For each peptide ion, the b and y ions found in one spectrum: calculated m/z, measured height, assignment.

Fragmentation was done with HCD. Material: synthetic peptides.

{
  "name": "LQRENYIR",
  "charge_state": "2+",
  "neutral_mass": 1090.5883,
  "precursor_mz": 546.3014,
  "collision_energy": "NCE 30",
  "masses": [175.12,242.15,288.20,398.25,402.70,425.73,451.27,489.76,527.29,565.31,641.34,694.35,804.40,917.48],
  "heights": [1.00,0.15,0.04,0.08,0.07,0.06,0.04,0.11,0.09,0.17,0.13,0.24,0.45,0.40],
  "ion": ["y1","b2","y2","b3","b6++","y6++","y3","y7++","b4","y4","b5","y5","b6","b7"]
}

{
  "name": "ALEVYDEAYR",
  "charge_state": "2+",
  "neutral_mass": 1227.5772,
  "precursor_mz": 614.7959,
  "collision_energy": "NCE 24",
  "masses": [175.12,185.13,314.17,338.18,408.68,409.22,413.24,458.21,522.74,538.26,576.30,579.28,653.29,691.33,816.35,820.37,891.41,915.42,1044.46,1054.47,1157.55],
  "heights": [0.05,0.66,0.64,0.08,0.13,0.11,0.20,0.02,0.08,0.14,0.03,0.05,0.36,0.01,1.00,0.01,0.01,0.56,0.55,0.01,0.01],
  "ion": ["y1","b2","b3","y2","y6++","y3","b4","y7++","y8++","y4","b5","y9++","y5","b6","y6","b7","b8","y7","y8","b9","y9"]
}

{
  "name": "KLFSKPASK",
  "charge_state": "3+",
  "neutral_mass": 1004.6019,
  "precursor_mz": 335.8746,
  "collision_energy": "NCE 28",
  "masses": [147.11,201.62,234.14,305.18,382.72,402.23,439.26,617.36,764.43],
  "heights": [0.23,1.00,0.51,0.24,0.20,0.96,0.22,0.26,0.21],
  "ion": ["y1","y4++","y2","y3","y7++","y4","y8++","y6","y7"]
}

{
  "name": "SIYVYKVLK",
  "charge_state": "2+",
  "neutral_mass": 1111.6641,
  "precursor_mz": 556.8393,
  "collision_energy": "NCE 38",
  "masses": [147.11,201.12,260.20,325.72,359.27,364.19,375.25,456.78,463.26,487.36,650.42,749.49,853.48,912.56],
  "heights": [0.38,0.75,0.37,0.02,0.50,0.32,0.04,0.11,0.08,0.39,1.00,0.51,0.05,0.58],
  "ion": ["y1","b2","y2","y5++","y3","b3","y6++","y7++","b4","y4","y5","y6","b7","y7"]
}

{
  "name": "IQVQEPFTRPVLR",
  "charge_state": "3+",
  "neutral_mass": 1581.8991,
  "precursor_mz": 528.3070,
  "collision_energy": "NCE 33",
  "masses": [175.12,242.15,288.20,320.72,341.22,371.24,444.77,469.28,484.32,493.30,557.82,598.32,621.85,648.36,671.39,735.41,888.54,985.59,1099.59,1114.64,1295.71],
  "heights": [0.07,0.24,0.01,0.01,0.02,0.01,0.01,0.01,0.03,0.28,0.10,0.01,0.35,0.01,1.00,0.18,0.01,0.01,0.01,0.01,0.01],
  "ion": ["y1","b2","y2","y5++","b3","y6++","y7++","b4","y4","y8++","y9++","b5","y10++","b11++","y11++","y12++","y7","y8","b9","y9","b11"]
}

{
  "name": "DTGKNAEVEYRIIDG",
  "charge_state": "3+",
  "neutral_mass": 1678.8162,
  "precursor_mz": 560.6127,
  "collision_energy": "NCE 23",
  "masses": [191.07,217.08,294.14,304.15,358.66,368.70,402.20,408.20,417.23,433.22,472.72,482.76,516.24,573.34,587.28,632.30,688.84,703.87,716.32,732.38,736.40,745.39,802.90,815.39,865.44,944.43,964.51],
  "heights": [0.67,0.21,0.02,0.07,0.24,0.02,0.02,0.12,0.01,0.06,0.08,0.13,0.02,0.12,0.08,0.16,0.60,0.02,0.66,0.43,0.57,1.00,0.30,0.19,0.46,0.05,0.15],
  "ion": ["y2","b2","b6++","y3","b7++","y6++","b4","b8++","y4","y7++","b9++","y8++","b5","y5","b6","b11++","b12++","y12++","b7","y13++","y6","b13++","b14++","b8","y7","b9","y8"]
}

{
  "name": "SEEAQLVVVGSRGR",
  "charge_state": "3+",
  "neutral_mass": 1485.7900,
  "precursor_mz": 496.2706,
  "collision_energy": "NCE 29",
  "masses": [175.12,217.08,232.14,266.65,316.19,346.12,365.72,415.25,417.16,471.80,475.27,532.30,535.83,545.22,571.34,631.36,635.86,658.30,700.39,730.43,829.50],
  "heights": [0.05,0.26,0.01,0.01,0.02,0.07,0.08,0.14,0.02,0.24,0.01,0.01,0.29,0.01,0.52,0.02,1.00,0.01,0.05,0.02,0.01],
  "ion": ["y1","b2","y2","y5++","y6++","b3","y7++","y8++","b4","y9++","y4","y5","y10++","b5","y11++","y6","y12++","b6","y13++","y7","y8"]
}

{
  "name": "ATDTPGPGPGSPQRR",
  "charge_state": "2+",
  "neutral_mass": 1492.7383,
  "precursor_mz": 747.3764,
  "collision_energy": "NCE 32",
  "masses": [173.09,175.12,288.12,389.17,476.26,504.77,553.30,556.33,603.82,661.33,697.32,797.44,1105.59,1319.63],
  "heights": [0.02,0.07,0.01,0.03,0.04,0.05,0.23,0.01,1.00,0.03,0.01,0.01,0.01,0.03],
  "ion": ["b2","y1","b3","b4","y9++","y10++","y11++","y4","y12++","y13++","b8","y7","y11","b14"]
}

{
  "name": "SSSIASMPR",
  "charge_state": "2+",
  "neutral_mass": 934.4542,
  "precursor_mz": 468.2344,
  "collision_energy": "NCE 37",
  "masses": [175.07,175.12,262.10,272.17,403.21,490.24,561.28,674.37,761.40,848.43],
  "heights": [0.09,0.14,0.04,0.15,0.06,0.37,1.00,0.17,0.22,0.01],
  "ion": ["b2","y1","b3","y2","y3","y4","y5","y6","y7","y8"]
}

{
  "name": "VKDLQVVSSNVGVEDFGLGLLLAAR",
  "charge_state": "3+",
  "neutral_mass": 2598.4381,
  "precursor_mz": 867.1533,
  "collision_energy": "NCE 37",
  "masses": [175.12,228.17,246.16,317.19,343.20,430.28,543.36,584.34,585.33,656.45,683.41,713.47,782.48,826.55,869.51,883.57,1030.64,1070.58,1145.67,1169.65,1226.67,1274.71,1430.80],
  "heights": [0.28,0.04,0.13,0.28,0.09,0.30,0.35,0.17,0.05,0.20,0.24,1.00,0.19,0.22,0.05,0.84,0.46,0.16,0.37,0.07,0.09,0.35,0.17],
  "ion": ["y1","b2","y2","y3","b3","y4","y5","b5","b11++","y6","b6","y7","b7","y8","b8","y9","y10","b10","y11","b11","b12","y12","y14"]
}

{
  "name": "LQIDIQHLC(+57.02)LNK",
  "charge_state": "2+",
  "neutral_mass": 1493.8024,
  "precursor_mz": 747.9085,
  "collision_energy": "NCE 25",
  "masses": [147.11,242.15,261.16,355.23,374.24,470.26,534.27,617.83,627.34,647.35,691.37,784.41,848.46,912.47,961.55,1025.56,1140.58,1234.66,1253.67],
  "heights": [0.24,1.00,0.20,0.24,0.22,0.20,0.21,0.10,0.55,0.16,0.10,0.22,0.12,0.20,0.14,0.30,0.42,0.16,0.51],
  "ion": ["y1","b2","y2","b3","y3","b4","y4","b10++","y10++","y5","y11++","y6","b7","y7","b8","y8","y9","b10","y10"]
}

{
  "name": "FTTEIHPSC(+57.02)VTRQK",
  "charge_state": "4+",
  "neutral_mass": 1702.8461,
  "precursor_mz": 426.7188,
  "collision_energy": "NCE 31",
  "masses": [147.11,249.12,275.17,316.20,325.84,365.18,371.53,396.21,409.22,431.27,439.73,485.92,488.26,532.32,556.79,613.33,631.39,677.85,728.37,791.42,878.45,975.50],
  "heights": [0.24,0.19,0.02,0.02,0.02,0.02,0.09,0.07,0.07,0.06,0.15,0.15,1.00,0.31,0.51,0.21,0.14,0.32,0.23,0.18,0.29,0.89],
  "ion": ["y1","b2","y2","y5++","y8+++","b6++","y9+++","y6++","y10+++","y3","y7++","y12+++","y8++","y4","y9++","y10++","y5","y11++","y12++","y6","y7","y8"]
}

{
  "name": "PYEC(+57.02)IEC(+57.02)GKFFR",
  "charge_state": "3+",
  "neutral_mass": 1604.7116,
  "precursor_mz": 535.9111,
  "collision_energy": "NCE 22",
  "masses": [175.12,235.13,261.12,299.18,322.19,327.69,390.17,407.71,469.26,472.23,528.77,550.20,597.35,608.78,654.37,663.28,673.30,754.84,792.32,814.40,952.35],
  "heights": [0.03,0.01,0.26,0.01,0.01,0.02,0.11,0.14,0.07,0.05,0.07,0.05,0.02,0.32,0.05,0.03,1.00,0.66,0.05,0.04,0.01],
  "ion": ["y1","y3++","b2","y4++","y2","y5++","b3","y6++","y3","y7++","y8++","b4","y4","y9++","y5","b5","y10++","y11++","b6","y6","b7"]
}